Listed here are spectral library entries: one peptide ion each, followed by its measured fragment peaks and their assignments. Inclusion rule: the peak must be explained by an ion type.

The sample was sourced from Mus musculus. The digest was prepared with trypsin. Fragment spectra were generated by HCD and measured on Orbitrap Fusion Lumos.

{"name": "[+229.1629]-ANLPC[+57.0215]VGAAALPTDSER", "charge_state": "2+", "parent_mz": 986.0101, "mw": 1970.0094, "peak_mz": [1670.819,1556.777,1443.692,1425.684,1346.639,1267.702,1186.607,1154.620,1087.539,1083.584,1030.515,1012.544,977.500,977.006,959.479,941.509,888.443,884.485,856.492,817.405,785.419,757.422,704.322,687.295,556.255,528.334,506.221,500.340,489.194,415.250,391.194,387.255,357.159,301.207,273.212,258.091,230.170,199.107,175.119], "relInt": [0.13,0.12,1.00,0.03,0.11,0.11,0.10,0.15,0.30,0.12,0.06,0.07,0.10,0.04,0.09,0.09,0.05,0.10,0.06,0.07,0.16,0.06,0.20,0.09,0.03,0.38,0.04,0.44,0.03,0.69,0.48,0.11,0.05,0.21,0.09,0.07,0.34,0.03,0.20], "assignment": ["y16","y15","y14","y14-H2O","y13","b11","y12","b10","y11","b9","y10","b8","precursor-NH3++","precursor-H2O++","y9","b7","y8","b6","a6","y7","b5","a5","y6","y6-NH3","PC[+57.0215]VGAA internal","b3","y4","a3","y4-NH3","b2","y3","a2","PC[+57.0215]V internal","b1","a1","PC[+57.0215] internal","intact tag","PT internal","y1"]}
Posterior probability: 99%